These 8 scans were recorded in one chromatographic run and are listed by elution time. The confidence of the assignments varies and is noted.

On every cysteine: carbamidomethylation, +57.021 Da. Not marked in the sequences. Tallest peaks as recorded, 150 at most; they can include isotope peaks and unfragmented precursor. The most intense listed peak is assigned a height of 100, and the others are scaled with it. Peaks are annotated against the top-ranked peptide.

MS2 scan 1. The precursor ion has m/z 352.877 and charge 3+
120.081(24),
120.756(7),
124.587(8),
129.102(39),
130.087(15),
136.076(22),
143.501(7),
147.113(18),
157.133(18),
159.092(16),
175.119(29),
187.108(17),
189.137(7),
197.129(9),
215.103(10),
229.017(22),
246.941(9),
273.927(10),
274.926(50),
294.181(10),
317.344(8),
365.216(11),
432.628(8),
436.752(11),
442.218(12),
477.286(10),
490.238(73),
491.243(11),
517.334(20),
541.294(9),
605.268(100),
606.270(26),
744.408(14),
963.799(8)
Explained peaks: none
Best match: none found

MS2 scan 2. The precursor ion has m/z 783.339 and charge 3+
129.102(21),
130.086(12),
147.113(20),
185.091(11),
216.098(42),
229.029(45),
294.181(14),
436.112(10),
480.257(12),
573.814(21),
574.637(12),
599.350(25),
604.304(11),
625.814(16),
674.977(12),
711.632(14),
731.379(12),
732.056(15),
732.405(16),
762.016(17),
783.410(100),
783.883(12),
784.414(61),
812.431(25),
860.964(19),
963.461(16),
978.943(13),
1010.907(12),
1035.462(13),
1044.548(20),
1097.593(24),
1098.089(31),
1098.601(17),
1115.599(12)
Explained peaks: none
Best match: not identified

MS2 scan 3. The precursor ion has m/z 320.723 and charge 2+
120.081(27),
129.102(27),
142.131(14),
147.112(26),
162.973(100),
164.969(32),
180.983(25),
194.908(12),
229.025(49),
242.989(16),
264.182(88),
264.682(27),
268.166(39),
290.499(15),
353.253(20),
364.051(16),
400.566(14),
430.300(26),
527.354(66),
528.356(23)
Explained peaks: none
Best match: no reliable match

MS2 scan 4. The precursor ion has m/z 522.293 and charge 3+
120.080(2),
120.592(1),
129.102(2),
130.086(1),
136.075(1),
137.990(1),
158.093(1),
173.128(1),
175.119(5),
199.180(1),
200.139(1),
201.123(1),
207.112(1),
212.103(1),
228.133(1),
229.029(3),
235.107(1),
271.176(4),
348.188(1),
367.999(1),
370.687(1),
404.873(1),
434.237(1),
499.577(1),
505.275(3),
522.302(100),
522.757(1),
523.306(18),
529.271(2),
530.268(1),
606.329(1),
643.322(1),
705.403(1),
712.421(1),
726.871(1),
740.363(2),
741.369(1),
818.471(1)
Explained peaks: y1 at 175.119, y4 at 529.271, y6 at 740.363, y6²⁺ at 370.687, b6 at 712.421, y1-NH3 at 158.093, y6 13C at 741.369
Best match: ELKIDIIPNPQER (90%)
Mods: none; Elemental formula: C69H117N19O22; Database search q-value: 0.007

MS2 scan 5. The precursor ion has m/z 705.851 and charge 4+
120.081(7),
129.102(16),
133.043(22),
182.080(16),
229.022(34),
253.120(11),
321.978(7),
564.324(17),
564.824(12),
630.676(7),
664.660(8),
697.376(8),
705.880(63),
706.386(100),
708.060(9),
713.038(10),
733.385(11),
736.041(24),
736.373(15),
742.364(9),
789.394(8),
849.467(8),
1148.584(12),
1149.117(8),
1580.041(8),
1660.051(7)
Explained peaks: none
Best match: no peptide assigned

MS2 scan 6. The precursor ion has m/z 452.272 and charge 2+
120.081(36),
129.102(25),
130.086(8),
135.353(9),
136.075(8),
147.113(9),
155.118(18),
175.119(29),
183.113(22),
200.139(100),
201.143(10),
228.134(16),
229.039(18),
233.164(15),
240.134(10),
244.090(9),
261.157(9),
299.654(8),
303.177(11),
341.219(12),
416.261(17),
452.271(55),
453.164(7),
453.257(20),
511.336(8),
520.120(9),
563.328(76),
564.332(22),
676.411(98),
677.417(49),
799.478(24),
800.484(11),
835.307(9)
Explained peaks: y1 at 175.119, y2 at 303.177, y3 at 416.261, y4 at 563.328, y5 at 676.411, b2 at 228.134, b3 at 341.219, a2 at 200.139, parent²⁺ at 452.271, immonium F at 120.081, a2 13C at 201.143, y4 13C at 564.332, y5 13C at 677.417
Best match: NLLFLQR (90%)
Mods: none; Elemental formula: C42H70N12O10; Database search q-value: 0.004; Protein: Coiled-coil domain-containing protein 92 (CCDC92, Q53HC0); Location: 33-39; Organism: Homo sapiens

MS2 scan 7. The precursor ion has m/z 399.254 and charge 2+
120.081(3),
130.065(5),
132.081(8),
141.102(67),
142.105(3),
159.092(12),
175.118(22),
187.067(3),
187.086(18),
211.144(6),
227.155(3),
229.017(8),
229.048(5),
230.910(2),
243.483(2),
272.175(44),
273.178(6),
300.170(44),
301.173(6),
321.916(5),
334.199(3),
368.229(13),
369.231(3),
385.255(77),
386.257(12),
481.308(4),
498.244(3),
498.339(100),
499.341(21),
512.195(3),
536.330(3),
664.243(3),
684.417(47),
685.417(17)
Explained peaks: none
Best match: unidentified

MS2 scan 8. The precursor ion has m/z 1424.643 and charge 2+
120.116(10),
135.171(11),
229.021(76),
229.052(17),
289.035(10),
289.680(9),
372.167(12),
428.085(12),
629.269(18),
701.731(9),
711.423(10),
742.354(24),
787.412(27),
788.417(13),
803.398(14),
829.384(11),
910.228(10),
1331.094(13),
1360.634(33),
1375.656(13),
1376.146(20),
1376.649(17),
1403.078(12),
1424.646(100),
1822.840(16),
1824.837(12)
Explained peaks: none
Best match: unassigned

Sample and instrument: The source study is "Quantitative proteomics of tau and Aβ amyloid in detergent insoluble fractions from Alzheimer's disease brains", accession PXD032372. The specimen is from Homo sapiens. Conditions of this sample: material: frontal cortex; clinical group: Alzheimer's disease. The protease used was trypsin. Fragment spectra were generated by HCD and measured on Orbitrap Eclipse.